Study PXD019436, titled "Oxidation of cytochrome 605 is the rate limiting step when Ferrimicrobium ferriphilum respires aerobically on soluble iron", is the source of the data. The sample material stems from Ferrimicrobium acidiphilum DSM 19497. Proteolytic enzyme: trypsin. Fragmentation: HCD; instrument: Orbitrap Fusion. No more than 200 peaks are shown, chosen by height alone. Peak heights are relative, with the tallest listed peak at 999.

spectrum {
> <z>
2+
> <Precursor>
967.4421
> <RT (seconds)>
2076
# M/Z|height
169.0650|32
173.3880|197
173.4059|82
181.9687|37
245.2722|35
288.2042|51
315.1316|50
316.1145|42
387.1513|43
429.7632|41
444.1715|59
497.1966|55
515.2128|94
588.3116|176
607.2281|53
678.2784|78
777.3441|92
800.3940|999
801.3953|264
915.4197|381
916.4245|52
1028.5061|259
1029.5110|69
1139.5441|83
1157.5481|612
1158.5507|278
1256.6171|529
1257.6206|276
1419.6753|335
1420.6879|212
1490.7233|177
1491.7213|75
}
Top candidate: GAADEAYVEIDPDNGEIR
Match probability: 99%
Mods: none | Elemental formula: C81H124N22O33 | Theoretical neutral mass: 1932.8701 Da | Mass error: -0.2 ppm | Protein's organism: Ferrimicrobium acidiphilum | Observed mass: 1932.870 Da | Specificity: one end was not made by the enzyme | Residues whose order the peaks leave open: G1-D4, P12-D13, N14-E16, I17-R18
Labelled peaks: {"288.2042": "y2", "315.1316": "b4", "316.1145": "int ADE", "387.1513": "int AADE", "444.1715": "b5", "497.1966": "b6-H2O", "515.2128": "b6", "588.3116": "y5", "678.2784": "b7", "777.3441": "b8", "800.3940": "y7", "801.3953": "y7 isotope", "915.4197": "y8", "916.4245": "y8 isotope", "1028.5061": "y9", "1029.5110": "y9 isotope", "1139.5441": "y10-H2O", "1157.5481": "y10", "1158.5507": "y10 isotope", "1256.6171": "y11", "1257.6206": "y11 isotope", "1419.6753": "y12", "1420.6879": "y12 isotope", "1490.7233": "y13", "1491.7213": "y13 isotope"}